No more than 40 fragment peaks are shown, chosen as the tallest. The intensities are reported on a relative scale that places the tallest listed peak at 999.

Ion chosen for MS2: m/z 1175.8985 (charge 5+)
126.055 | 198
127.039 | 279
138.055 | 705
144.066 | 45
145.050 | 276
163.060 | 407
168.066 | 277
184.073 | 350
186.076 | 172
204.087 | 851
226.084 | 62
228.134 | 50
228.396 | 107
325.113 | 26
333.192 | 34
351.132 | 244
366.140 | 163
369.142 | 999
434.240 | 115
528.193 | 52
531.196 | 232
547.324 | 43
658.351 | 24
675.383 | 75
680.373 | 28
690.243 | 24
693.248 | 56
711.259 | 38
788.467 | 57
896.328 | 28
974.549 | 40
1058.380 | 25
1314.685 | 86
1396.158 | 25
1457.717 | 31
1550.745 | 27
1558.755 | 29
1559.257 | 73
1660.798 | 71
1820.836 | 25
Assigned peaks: no ion series assigned
Plausible peptides: not identified
Neutral mass: 5874.456 Da

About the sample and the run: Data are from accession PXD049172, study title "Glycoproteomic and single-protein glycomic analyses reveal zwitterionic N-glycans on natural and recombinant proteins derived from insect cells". Species listed for the study: Spodoptera frugiperda and Trichoplusia ni. Sample details: strain: Sf9; material: whole cell lysate; medium: IPL-41 medium without additives; time: 4 days; extract: tryptic glycopeptides, IP-HILIC enriched; fraction: IP-HILIC fraction 39. Digestion protease: trypsin. Spectra from Orbitrap Exploris 480.